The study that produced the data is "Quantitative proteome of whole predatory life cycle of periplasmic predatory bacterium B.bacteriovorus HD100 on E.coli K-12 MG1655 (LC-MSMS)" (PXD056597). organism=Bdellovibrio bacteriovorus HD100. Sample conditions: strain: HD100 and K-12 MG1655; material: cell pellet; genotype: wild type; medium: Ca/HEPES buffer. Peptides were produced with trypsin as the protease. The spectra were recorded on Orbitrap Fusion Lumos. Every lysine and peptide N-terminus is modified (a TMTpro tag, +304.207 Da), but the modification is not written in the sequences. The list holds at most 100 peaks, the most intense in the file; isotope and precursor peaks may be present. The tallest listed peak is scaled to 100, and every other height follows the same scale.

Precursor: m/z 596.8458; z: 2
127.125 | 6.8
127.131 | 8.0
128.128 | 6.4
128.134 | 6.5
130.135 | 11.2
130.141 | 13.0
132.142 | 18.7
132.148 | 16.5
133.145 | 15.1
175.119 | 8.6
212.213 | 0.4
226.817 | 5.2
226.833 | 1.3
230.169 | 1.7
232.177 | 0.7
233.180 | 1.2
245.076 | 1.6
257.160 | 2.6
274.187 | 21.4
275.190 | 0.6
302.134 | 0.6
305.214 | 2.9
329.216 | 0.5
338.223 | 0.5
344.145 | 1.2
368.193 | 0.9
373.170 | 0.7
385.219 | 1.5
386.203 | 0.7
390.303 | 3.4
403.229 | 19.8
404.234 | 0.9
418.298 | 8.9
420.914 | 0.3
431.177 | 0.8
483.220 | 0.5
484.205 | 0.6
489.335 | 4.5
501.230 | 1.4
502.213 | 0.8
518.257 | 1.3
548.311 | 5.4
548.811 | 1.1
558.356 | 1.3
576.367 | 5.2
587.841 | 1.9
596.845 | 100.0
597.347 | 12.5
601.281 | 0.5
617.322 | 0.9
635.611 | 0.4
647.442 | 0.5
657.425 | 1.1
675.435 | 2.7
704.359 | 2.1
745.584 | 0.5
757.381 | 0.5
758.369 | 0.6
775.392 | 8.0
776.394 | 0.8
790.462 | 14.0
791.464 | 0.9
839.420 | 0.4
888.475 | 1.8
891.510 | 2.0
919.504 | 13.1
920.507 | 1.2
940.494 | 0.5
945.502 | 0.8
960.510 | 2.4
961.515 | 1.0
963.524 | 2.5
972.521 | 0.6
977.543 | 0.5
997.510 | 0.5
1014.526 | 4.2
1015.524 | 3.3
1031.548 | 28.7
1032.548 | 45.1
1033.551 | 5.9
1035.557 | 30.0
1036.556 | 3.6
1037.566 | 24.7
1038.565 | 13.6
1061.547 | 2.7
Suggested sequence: IASVDEVR, 99%
Mods: only the fixed ones; Precursor mass error: -1.1 ppm; Bond coverage: 7 of 7; Order not fixed by the main ion series: none
Peak annotations: 175.119 [y1], 274.187 [y2], 403.229 [y3], 518.257 [y4], 617.322 [y5], 704.359 [y6], 775.392 [y7], 418.298 [b1], 489.335 [b2], 576.367 [b3], 675.435 [b4], 790.462 [b5], 919.504 [b6], 257.160 [y2-NH3], 385.219 [y3-H2O], 386.203 [y3-NH3], 501.230 [y4-NH3], 757.381 [y7-H2O], 758.369 [y7-NH3], 558.356 [b3-H2O], 657.425 [b4-H2O], 390.303 [a1], 647.442 [a4], 891.510 [a6], 587.841 [precursor-H2O(2+)], 596.845 [precursor(2+)], 245.076 [int DE], 302.134 [int SVD], 344.145 [int VDE], 373.170 [int ASVD], 431.177 [int SVDE], 305.214 [tag ion], 127.125 [reporter ion], 127.131 [reporter ion], 128.128 [reporter ion], 128.134 [reporter ion], 130.135 [reporter ion], 130.141 [reporter ion], 132.142 [reporter ion], 132.148 [reporter ion], 133.145 [reporter ion], 275.190 [y2 M+1], 404.234 [y3 M+1], 597.347 [precursor(2+) M+1], 776.394 [y7 M+1], 791.464 [b5 M+1], 920.507 [b6 M+1]